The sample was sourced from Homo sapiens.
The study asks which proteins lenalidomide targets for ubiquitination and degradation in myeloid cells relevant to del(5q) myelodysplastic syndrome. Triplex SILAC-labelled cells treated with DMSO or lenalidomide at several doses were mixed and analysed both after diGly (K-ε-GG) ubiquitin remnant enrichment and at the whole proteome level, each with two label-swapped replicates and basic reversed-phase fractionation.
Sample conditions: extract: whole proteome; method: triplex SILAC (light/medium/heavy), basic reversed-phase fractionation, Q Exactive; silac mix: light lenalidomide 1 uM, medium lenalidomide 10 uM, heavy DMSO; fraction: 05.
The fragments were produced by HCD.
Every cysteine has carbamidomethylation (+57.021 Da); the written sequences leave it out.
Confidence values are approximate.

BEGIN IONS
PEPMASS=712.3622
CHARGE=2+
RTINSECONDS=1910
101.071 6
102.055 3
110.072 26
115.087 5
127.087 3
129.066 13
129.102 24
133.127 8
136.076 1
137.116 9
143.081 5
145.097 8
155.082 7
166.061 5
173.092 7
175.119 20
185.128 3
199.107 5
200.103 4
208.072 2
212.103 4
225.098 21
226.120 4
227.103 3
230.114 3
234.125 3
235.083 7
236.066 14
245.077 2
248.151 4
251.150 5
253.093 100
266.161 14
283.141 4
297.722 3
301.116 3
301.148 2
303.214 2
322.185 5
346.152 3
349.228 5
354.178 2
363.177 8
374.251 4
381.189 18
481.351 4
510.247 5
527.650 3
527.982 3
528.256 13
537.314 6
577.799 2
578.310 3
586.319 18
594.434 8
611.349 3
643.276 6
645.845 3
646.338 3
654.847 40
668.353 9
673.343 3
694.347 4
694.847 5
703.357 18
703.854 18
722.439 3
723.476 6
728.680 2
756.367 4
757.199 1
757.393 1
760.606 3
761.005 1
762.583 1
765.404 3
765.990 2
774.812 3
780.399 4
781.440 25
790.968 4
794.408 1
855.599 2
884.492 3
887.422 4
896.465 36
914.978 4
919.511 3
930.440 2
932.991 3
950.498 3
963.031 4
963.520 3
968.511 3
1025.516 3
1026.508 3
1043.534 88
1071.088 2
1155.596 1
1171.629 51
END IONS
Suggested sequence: DHKFDLMYAKR (0.99)
Modified residues: none
Formula: C64H98N18O17S
Theoretical neutral mass: 1422.7078 Da
Precursor mass error: +1.4 ppm
Backbone bonds with an ion: 10 of 10
Precursor neutral mass: 1422.710 Da
Order not shown by the fragments: none
Identified fragments:
110.072,imm(H)
136.076,imm(Y)
175.119,y1
225.098,a2
235.083,b2-H2O
253.093,b2
266.161,int. HK
303.214,y2
363.177,b3-H2O
374.251,y3
381.189,b3
510.247,b4-H2O
528.256,b4
537.314,y4
577.799,y9-NH3^2+
586.319,y9^2+
645.845,y10-H2O^2+
646.338,y10-NH3^2+
654.847,y10^2+
668.353,y5
703.357,parent-H2O^2+
703.854,parent-NH3^2+
756.367,b6
781.440,y6
896.465,y7
1025.516,y8-H2O
1026.508,y8-NH3
1043.534,y8
1171.629,y9